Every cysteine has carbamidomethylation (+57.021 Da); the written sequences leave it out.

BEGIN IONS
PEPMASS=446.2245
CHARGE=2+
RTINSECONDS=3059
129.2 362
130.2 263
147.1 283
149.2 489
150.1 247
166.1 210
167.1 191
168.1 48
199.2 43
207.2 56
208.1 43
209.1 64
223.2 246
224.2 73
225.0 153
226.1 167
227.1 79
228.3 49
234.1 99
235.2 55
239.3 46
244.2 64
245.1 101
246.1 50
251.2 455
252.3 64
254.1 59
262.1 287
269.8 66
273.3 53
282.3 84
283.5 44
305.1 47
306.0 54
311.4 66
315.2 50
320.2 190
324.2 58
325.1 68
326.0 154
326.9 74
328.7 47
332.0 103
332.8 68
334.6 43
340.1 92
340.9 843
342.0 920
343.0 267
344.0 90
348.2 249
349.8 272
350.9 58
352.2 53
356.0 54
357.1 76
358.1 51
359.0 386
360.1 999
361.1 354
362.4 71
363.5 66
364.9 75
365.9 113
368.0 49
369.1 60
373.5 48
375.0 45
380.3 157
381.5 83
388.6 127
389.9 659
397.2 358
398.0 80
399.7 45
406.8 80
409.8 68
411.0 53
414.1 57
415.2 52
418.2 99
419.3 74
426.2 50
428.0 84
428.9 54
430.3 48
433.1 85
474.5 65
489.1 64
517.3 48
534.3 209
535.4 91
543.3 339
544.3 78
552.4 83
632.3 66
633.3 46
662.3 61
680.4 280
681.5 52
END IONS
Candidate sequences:
1. IHS(+79.97)LVDK (prob. 0.98)
PTMs: phosphorylation on S3
Formula: C36H63N10O14P
Calculated mass: 890.4263 Da
Intensity explained: 32%
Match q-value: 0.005
Protein: Na(+)/H(+) antiporter (NHA1, Q99271)
Position in protein: 772-778
Precursor neutral mass: 890.434 Da
Order not fixed by the main ion series: L4-V5
Ion assignments:
y_1-H2O+	129.2
y_1+	147.1
a_2+	223.2
y_2-NH3+	245.1
b_2+	251.2
y_2+	262.1
b_3-H3PO4+	320.2
y_6-H3PO4++	340.9
y_6++	389.9
prec-H3PO4++	397.2
b_3+	418.2
b_4-H3PO4+	433.1
y_5-H3PO4+	543.3
y_5-H3PO4+ iso1	544.3
y_6-H3PO4+	680.4
y_6-H3PO4+ iso1	681.5

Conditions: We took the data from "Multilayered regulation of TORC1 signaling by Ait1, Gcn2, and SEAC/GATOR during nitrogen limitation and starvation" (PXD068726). The sample was prepared from Saccharomyces cerevisiae. Protein digestion was performed with trypsin. Spectra were acquired on Orbitrap Fusion Lumos. The fragment scans are low resolution (about ±0.5 m/z).